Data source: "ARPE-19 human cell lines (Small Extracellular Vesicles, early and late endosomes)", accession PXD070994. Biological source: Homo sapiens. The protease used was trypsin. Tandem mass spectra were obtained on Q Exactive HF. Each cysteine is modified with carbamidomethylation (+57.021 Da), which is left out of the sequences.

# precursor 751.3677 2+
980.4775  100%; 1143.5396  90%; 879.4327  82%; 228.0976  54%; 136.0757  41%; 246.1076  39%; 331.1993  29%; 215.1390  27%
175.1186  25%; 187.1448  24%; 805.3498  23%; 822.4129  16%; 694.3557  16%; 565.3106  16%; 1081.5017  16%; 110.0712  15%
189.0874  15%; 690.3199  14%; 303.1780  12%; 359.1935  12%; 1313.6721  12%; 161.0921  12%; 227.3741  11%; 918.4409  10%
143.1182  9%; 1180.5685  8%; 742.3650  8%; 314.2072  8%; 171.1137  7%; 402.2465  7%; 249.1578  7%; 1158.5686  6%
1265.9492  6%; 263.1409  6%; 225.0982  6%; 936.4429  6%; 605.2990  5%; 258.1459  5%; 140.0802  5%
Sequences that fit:
1. TSGLYTGQEYVQR [0.99]
Mods: none; Molecular formula: C65H100N18O23; Mass error: -0.0 ppm; Intensity explained: 75%; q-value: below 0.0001; Taxon: Homo sapiens; Stretches of unproven order: T1-S2
Matched peaks:
mz,ion
980.4775,y8
1143.5396,y9
879.4327,y7
228.0976,b3-H2O
136.0757,immonium Y
246.1076,b3
331.1993,a4
175.1186,y1
822.4129,y6
694.3557,y5
565.3106,y4
189.0874,b2
303.1780,y2
359.1935,b4
161.0921,a2
143.1182,internal-GL-CO
742.3650,precursor-H2O++
171.1137,internal-GL
402.2465,y3
263.1409,internal-YV
605.2990,b6-H2O
258.1459,internal-SGL